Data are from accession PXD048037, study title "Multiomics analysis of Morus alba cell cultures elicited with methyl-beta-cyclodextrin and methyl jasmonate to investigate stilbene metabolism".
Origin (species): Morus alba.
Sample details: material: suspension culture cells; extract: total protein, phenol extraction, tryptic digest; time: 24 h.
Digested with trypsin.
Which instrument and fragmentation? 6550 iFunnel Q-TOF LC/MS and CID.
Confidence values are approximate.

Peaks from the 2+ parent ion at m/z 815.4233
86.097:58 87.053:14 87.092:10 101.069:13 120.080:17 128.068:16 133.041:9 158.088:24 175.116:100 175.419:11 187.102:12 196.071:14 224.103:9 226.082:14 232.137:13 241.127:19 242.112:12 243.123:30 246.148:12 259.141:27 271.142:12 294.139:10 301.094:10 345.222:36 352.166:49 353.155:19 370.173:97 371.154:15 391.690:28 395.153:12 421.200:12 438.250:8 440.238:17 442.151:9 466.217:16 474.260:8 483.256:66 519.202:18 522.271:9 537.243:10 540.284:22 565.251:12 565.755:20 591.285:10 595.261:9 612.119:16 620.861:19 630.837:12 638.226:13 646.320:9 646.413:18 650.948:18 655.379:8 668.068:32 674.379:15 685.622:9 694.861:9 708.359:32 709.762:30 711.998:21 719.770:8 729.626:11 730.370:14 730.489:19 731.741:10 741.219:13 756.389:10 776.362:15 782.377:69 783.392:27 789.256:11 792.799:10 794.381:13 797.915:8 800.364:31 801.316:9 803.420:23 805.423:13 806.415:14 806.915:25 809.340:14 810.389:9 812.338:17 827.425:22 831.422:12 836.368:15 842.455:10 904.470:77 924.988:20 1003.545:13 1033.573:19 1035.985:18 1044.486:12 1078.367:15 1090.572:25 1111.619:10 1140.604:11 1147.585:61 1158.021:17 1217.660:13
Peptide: (+27.99)-VNQIGSVTESIEAVR
Confidence: 0.90
Bond coverage: 12 of 14 | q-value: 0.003 | Protein: phosphopyruvate hydratase (L484_003561, W9RDF9) | Neutral mass: 1628.832 Da | Residues the ladder does not order: S10-I11, A13-V14
Fragment ions: {"175.116": "y1", "345.222": "y3", "474.260": "y4", "674.379": "y6", "803.420": "y7", "904.470": "y8", "1003.545": "y9", "1090.572": "y10", "1147.585": "y11", "630.837": "y12^2", "694.861": "y13^2", "128.068": "b1", "242.112": "b2", "370.173": "b3", "483.256": "b4", "540.284": "b5", "827.425": "b8", "158.088": "y1-NH3", "224.103": "b2-H2O", "352.166": "b3-H2O", "522.271": "b5-H2O", "708.359": "b7-H2O", "810.389": "b8-NH3", "806.415": "prec-H2O^2", "806.915": "prec-NH3^2", "86.097": "Imm-L/I", "101.069": "Imm-Q"}